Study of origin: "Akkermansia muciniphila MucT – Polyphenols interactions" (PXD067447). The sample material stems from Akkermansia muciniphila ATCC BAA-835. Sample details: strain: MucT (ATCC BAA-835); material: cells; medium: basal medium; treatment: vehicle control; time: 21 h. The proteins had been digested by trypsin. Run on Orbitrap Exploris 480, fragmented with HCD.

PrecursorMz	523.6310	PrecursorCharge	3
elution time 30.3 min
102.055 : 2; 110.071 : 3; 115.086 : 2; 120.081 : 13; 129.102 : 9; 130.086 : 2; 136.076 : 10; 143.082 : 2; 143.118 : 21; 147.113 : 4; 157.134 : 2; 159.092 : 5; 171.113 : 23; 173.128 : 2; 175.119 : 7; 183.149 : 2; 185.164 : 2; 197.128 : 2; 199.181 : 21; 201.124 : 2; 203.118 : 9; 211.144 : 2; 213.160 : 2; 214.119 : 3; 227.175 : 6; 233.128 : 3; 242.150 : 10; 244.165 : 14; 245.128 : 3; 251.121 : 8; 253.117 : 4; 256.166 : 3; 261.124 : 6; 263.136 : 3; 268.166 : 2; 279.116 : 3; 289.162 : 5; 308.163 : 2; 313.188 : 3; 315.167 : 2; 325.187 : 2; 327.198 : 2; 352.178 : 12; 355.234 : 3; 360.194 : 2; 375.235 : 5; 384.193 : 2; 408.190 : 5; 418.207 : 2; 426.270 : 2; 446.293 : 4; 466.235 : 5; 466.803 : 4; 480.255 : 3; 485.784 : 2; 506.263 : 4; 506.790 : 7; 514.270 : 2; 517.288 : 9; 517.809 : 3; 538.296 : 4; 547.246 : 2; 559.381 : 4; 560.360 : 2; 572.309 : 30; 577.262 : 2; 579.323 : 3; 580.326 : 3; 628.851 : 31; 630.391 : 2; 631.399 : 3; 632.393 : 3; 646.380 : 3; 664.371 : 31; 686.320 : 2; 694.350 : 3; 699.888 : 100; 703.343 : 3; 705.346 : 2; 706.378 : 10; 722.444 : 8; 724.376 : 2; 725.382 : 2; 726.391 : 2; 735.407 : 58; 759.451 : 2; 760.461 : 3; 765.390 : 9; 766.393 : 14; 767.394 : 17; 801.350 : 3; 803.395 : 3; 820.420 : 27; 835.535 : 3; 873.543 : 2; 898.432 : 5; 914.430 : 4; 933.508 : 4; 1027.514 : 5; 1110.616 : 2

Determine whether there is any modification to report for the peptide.
Negative.

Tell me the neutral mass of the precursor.
1567.871 Da. Working: subtract the proton mass 1.00728 from the m/z, then multiply by 3.

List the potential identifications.
VAAALVLLDREEGGR
P(correct): 99%

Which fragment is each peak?
175.119: y1 | 289.162: y3 | 418.207: y4 | 547.246: y5 | 703.343: y6 | 352.178: y6^2+ | 466.235: y8^2+ | 572.309: y10^2+ | 628.851: y11^2+ | 664.371: y12^2+ | 699.888: y13^2+ | 735.407: y14^2+ | 171.113: b2 | 242.150: b3 | 313.188: b4 | 426.270: b5 | 686.320: y6-NH3 | 801.350: y7-NH3 | 914.430: y8-NH3 | 1027.514: y9-NH3 | 143.118: a2 | 115.086: internal AA-CO | 143.082: internal AA | 185.164: internal LV-CO | 213.160: internal LV | 214.119: internal AAA | 256.166: internal AAL | 355.234: internal AALV | 102.055: immonium E
Further peaks fit a co-eluting peptide: LINSIFDPK, 2+, precursor 523.80. Ions: 147.113: y1 | 227.175: b2 | 244.165: y2 | 506.263: y4 | 706.378: y6 | 820.420: y7 | 933.508: y8